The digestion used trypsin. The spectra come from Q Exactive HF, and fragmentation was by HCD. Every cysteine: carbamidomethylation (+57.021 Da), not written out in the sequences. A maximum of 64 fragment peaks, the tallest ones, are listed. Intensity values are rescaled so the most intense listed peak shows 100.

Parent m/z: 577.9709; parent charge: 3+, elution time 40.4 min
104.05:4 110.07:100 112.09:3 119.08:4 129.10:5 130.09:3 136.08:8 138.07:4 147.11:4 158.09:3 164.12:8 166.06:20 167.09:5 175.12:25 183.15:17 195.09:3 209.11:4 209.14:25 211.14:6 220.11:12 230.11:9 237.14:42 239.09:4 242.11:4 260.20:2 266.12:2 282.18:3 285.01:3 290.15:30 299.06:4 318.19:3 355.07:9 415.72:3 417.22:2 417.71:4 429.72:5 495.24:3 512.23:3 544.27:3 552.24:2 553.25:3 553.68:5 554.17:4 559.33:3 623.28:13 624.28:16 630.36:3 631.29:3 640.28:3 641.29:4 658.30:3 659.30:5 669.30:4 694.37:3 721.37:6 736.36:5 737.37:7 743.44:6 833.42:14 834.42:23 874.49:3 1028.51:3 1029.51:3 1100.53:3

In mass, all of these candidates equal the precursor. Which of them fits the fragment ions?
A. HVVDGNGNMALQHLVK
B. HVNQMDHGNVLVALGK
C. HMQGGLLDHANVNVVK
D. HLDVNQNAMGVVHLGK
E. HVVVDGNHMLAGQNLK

HVVVDGNHMLAGQNLK, candidate E.

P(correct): 99%
Ion assignments: 104.05 (immonium M), 110.07 (immonium H), 129.10 (y1-H2O), 130.09 (y1-NH3), 147.11 (y1), 209.14 (a2), 237.14 (b2), 260.20 (y2), 318.19 (b3-H2O), 429.72 (b8++), 495.24 (b9++), 559.33 (y5), 630.36 (y6), 721.37 (b7), 743.44 (y7), 874.49 (y8)